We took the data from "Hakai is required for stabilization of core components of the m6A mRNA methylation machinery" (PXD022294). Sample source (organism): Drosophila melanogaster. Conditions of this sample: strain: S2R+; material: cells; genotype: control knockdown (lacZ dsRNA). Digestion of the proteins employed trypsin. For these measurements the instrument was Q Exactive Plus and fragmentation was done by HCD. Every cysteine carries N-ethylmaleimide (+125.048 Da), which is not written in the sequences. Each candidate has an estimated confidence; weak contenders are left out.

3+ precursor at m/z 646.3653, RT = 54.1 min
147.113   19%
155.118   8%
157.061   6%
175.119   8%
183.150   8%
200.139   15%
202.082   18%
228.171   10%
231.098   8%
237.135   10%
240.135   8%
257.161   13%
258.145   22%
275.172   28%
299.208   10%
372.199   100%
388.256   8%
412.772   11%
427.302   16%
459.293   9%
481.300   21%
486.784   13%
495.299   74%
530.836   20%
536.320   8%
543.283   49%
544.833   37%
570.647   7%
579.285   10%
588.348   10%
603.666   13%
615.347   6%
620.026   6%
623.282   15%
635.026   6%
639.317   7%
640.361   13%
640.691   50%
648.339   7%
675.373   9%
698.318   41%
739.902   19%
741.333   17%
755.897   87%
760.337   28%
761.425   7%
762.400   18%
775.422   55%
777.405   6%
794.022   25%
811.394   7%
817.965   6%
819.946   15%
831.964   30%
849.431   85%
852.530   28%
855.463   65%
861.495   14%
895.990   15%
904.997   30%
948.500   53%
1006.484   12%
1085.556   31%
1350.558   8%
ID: KVAKPNTIHVSSSEAIQK
ID confidence: confident, 99%
Mods: none
Formula: C84H145N25O27
Calculated mass: 1936.0742 Da
Share of listed intensity explained: 69%
Residues whose order the peaks leave open: P5-I8, S13-E14
Interpreted peaks:
147.11: y1
200.14: int(AK)
228.17: b2
237.14: int(HV)
257.16: y2-H2O
258.15: y2-NH3
275.17: y2
299.21: b3
388.26: y3
427.30: b4
459.29: y4
486.78: b9-NH3++
495.30: b9++
536.32: b10-NH3++
543.28: y10++
544.83: b10++
570.65: y16+++
588.35: b11++
603.67: y17+++
640.36: precursor-H2O+++
640.69: precursor-NH3+++
675.37: y6
739.90: b14++
755.90: y14++
762.40: y7
775.42: b15++
819.95: y15++
831.96: b16++
849.43: y8
852.53: b8
855.46: y16++
895.99: b17++
905.00: y17++
948.50: y9
1085.56: y10